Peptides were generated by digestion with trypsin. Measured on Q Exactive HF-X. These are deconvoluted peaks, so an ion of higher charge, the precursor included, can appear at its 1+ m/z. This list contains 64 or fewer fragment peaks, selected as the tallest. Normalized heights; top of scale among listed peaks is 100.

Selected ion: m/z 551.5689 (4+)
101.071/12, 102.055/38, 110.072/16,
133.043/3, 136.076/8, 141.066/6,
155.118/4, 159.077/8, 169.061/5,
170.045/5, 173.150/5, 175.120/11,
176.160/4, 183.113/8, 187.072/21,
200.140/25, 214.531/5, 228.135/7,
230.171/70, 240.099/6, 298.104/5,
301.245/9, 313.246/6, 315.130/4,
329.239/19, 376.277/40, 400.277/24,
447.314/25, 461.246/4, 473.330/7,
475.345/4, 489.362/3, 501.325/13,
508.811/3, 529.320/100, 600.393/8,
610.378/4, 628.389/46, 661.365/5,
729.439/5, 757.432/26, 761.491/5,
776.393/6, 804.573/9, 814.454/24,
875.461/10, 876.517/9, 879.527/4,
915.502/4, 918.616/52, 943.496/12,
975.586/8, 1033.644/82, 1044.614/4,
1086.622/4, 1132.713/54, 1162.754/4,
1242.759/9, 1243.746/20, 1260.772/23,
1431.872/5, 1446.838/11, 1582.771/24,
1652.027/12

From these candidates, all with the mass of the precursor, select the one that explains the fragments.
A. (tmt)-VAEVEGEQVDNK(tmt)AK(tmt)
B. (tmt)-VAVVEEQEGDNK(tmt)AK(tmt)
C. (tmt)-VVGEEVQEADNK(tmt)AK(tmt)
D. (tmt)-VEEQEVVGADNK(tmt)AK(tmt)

Option A: (tmt)-VAEVEGEQVDNK(tmt)AK(tmt).

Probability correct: 99%
Annotated peaks: 376.277 (y1), 447.314 (y2), 804.573 (y3), 918.616 (y4), 1033.644 (y5), 1132.713 (y6), 1260.772 (y7), 1446.838 (y9), 329.239 (b1), 400.277 (b2), 529.320 (b3), 628.389 (b4), 757.432 (b5), 814.454 (b6), 943.496 (b7), 508.811 (y5-NH3^2), 1242.759 (y7-H2O), 1243.746 (y7-NH3), 610.378 (b4-H2O), 301.245 (a1), 501.325 (a3), 600.393 (a4), 729.439 (a5), 915.502 (a7), 159.077 (int. EG-CO), 169.061 (int. EG-H2O), 187.072 (int. EG), 200.140 (int. QV-CO), 228.135 (int. QV), 315.130 (int. GEQ), 101.071 (immonium Q), 102.055 (immonium E), 230.171 (cleaved tag)